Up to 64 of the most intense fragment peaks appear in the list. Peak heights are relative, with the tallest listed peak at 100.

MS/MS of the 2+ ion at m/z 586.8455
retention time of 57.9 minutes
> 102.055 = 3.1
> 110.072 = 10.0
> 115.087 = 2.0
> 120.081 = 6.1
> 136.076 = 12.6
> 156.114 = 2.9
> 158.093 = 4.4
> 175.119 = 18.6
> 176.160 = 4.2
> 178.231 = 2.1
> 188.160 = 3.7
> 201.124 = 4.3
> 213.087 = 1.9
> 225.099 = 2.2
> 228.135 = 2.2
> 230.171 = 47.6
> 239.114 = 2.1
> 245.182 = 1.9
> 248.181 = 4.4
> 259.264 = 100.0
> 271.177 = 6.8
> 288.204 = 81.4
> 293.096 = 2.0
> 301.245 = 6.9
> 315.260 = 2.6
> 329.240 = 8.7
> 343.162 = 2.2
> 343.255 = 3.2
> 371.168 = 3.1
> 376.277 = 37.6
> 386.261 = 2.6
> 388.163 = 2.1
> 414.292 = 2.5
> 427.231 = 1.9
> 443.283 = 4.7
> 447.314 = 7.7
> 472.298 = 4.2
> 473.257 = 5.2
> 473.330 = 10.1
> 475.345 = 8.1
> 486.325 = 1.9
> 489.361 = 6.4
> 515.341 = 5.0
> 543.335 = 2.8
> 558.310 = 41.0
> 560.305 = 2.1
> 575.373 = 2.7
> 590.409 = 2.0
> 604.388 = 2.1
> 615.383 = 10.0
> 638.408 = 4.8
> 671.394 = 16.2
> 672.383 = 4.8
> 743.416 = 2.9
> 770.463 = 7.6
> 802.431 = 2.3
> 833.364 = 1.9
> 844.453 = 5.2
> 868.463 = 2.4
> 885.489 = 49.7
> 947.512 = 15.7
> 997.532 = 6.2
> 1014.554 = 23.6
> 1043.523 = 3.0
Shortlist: {"(tmt)-VNDIVDLR": "confident"}
Theoretical neutral mass: 1171.6764 Da
Explained intensity: 47%
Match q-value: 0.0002
Precursor neutral mass: 1171.676 Da
Explained peaks:
ion	m/z
y1-NH3	158.09
y1	175.12
cleaved tag	230.17
y2-NH3	271.18
y2	288.20
a1	301.25
b1	329.24
int(NDI)	343.16
b2	443.28
b3	558.31
y5	615.38
b4	671.39
b5	770.46
y7	844.45
b6-NH3	868.46
b6	885.49

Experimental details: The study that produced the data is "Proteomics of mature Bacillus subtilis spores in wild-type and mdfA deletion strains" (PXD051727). Derived from Bacillus subtilis PY79. Conditions of this sample: strain: PY79; material: mature spores; extract: high pH reversed-phase peptide fraction; fraction: 2. The protein sample was treated with trypsin for digestion. Data were collected on Orbitrap Fusion.